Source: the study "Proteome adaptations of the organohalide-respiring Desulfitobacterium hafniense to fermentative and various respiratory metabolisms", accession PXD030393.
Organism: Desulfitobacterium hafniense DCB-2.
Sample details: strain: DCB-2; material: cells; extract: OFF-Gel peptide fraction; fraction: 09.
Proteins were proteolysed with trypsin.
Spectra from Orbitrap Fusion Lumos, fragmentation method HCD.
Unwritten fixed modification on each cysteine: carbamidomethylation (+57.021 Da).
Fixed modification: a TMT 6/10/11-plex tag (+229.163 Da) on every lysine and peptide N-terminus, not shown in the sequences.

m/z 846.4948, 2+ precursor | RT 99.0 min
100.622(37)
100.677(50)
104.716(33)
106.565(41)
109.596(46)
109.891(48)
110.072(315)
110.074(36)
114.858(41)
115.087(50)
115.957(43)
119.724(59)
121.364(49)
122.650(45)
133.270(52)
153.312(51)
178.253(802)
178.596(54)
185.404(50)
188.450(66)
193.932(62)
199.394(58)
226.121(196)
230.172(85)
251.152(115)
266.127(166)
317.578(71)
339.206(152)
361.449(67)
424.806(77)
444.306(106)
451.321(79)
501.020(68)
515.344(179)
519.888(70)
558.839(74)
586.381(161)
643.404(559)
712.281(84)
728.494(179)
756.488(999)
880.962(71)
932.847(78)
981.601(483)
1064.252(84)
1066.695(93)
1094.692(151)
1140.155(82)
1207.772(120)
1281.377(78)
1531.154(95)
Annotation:
m/z 110.072: H immonium
m/z 226.121: int PQ
m/z 230.172: cleaved tag
m/z 251.152: int LH
m/z 266.127: int HQ
m/z 339.206: int LPQ
m/z 444.306: b2
m/z 515.344: b3
m/z 586.381: b4
m/z 643.404: b5
m/z 728.494: a6
m/z 756.488: b6
m/z 981.601: b8
m/z 1066.695: a9
m/z 1094.692: b9
m/z 1207.772: b10
Candidate: TLAAGLPQILHQSN
ID confidence: confident
PTMs: only the fixed ones; Elemental formula: C72[13C]4H127N20[15N]O22; Calculated monoisotopic mass: 1690.9569 Da; Share of listed intensity explained: 59%; Bonds covered: 8 of 13; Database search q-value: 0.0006; Protein: Ferredoxin (Dhaf_3310, B8G2H8); Organism: Desulfitobacterium hafniense; Cleavage: one end was not made by the enzyme; Residues whose order the peaks leave open: T1-L2, P7-Q8, H11-N14